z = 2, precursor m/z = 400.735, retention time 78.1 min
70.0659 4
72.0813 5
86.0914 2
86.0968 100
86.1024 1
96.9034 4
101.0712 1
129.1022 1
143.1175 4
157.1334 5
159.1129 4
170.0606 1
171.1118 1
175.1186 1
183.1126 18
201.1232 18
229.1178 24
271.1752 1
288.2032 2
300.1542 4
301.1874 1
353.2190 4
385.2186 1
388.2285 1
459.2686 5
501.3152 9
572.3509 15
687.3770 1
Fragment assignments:
175.1186: y_1 +R
388.2285: y_3 +NV
501.3152: y_4 +L
572.3509: y_5 +A
687.3770: y_6 +D
229.1178: b_2 +LD
300.1542: b_3 +A
201.1232: a_2
72.0813: imm(V)
86.0968: imm(L/I)
Likeliest peptide: LDALNVR, toss-up; or LDAAAIAR, toss-up
The evidence is split between these peptides.
Observed mass: 799.455 Da

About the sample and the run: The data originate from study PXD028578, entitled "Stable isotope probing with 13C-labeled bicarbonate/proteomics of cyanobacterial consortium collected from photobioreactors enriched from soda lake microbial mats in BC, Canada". Proteins were cut into peptides with trypsin. Fragment spectra were generated by HCD and measured on Q Exactive.